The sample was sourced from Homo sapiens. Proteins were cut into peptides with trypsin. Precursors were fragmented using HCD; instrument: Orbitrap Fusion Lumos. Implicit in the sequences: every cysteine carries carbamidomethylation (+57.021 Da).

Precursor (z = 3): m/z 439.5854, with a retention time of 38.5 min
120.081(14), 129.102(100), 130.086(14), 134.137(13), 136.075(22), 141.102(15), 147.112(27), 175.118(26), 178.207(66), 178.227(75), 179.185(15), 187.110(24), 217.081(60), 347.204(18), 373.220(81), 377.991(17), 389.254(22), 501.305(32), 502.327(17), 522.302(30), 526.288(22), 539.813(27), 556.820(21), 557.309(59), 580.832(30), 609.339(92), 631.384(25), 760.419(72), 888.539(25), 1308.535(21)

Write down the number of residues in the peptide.
Residue count: 10.

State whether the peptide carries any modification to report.
Modified: yes (a diglycine remnant of ubiquitin on K9).

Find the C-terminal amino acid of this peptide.
K, that is, lysine.

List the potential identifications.
VSELKEELK(gg)K
Confidence: high

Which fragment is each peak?
129.10 y1-H2O | 130.09 y1-NH3 | 147.11 y1 | 187.11 b2 | 389.25 y2 | 501.31 y7²⁺ | 502.33 y3 | 556.82 y8-H2O²⁺ | 557.31 y8-NH3²⁺ | 609.34 y9²⁺ | 631.38 y4 | 760.42 y5

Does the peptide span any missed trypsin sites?
1 skipped, after K5.

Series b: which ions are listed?
b2.

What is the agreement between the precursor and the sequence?
Calc. m/z 439.5855, error -0.3 ppm.